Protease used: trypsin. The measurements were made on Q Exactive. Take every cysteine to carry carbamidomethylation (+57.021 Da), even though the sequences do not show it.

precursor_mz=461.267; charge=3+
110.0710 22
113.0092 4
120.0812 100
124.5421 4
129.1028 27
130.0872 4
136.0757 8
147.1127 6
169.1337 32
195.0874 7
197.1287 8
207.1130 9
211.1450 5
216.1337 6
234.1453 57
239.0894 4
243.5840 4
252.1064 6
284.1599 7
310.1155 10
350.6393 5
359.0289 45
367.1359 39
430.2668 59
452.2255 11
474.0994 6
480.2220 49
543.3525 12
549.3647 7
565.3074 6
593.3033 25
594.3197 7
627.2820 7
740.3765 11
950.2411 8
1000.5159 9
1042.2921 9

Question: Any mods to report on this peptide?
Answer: No, nothing to report.

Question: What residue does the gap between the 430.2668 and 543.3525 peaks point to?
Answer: The gap is 113.0857, which matches leucine or isoleucine (L/I), residue mass 113.0841.

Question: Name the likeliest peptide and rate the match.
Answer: DGHGILFVLPVSK, probability 99%

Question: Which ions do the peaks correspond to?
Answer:
- imm. H, 110.07
- imm. F, 120.08
- y(1)-H2O, 129.10
- y(1)-NH3, 130.09
- y(1), 147.11
- int(PV-CO), 169.13
- int(GH), 195.09
- int(PV), 197.13
- int(LP), 211.15
- y(2)-H2O, 216.13
- y(2), 234.15
- int(PVS), 284.16
- b(3), 310.12
- b(4), 367.14
- y(4), 430.27
- a(5), 452.23
- b(5), 480.22
- y(5), 543.35
- a(6), 565.31
- b(6), 593.30
- b(7), 740.38

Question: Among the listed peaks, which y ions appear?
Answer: y1, y2, y4 and y5.

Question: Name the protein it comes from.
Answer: Nitrogen regulatory protein P-II (TPE_2802, S6A9B3, Treponema pedis), residues 201 to 213.

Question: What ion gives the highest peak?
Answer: m/z 120.0812 is identified as imm. F, representing the immonium ion of phenylalanine.